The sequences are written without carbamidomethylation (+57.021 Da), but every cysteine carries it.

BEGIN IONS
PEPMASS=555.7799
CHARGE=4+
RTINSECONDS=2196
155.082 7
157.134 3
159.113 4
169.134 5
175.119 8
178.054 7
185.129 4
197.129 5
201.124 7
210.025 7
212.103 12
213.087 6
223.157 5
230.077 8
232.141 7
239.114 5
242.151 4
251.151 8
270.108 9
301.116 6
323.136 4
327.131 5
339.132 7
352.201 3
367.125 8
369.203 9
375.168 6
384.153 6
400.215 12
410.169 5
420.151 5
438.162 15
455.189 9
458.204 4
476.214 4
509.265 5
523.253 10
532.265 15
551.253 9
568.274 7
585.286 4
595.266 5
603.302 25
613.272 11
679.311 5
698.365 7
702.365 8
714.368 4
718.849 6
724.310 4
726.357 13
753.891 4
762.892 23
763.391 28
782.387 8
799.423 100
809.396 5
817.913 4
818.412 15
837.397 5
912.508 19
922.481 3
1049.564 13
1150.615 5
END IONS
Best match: GPDNALQPNYTHLPVAYHGR
ID confidence: 0.99
Modified residues: none
Mass error: +1.5 ppm
Backbone bonds with an ion: 17 of 19
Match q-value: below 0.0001
Organism: Gibberella zeae
Order not fixed by the main ion series: G1-P2, N9-Y10
Assignments:
175.119	y1
232.141	y2
369.203	y3
532.265	y4
603.302	y5
702.365	y6
799.423	y7
400.215	y7++
912.508	y8
1049.564	y9
1150.615	y10
714.368	y12++
762.892	y13++
155.082	b2
270.108	b3
384.153	b4
455.189	b5
568.274	b6
753.891	y13-H2O++
817.913	y14-H2O++
818.412	y14-NH3++
367.125	b4-NH3
438.162	b5-NH3
551.253	b6-NH3
679.311	b7-NH3
157.134	internal AL-CO
169.134	internal PV-CO
185.129	internal AL
197.129	internal PV
212.103	internal PN
213.087	internal PD
223.157	internal HL-CO
230.077	internal DN
239.114	internal TH
242.151	internal LQ
251.151	internal HL
301.116	internal DNA
327.131	internal PDN
352.201	internal THL
375.168	internal PNY
476.214	internal PNYT
613.272	internal PNYTH
726.357	internal PNYTHL
763.391	y13++ iso1

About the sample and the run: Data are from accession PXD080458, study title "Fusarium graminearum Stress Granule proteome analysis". The origin of the sample is Fusarium graminearum. Sample conditions: extract: stress granule-enriched fraction. The digesting enzyme was trypsin. Data acquired on Q Exactive.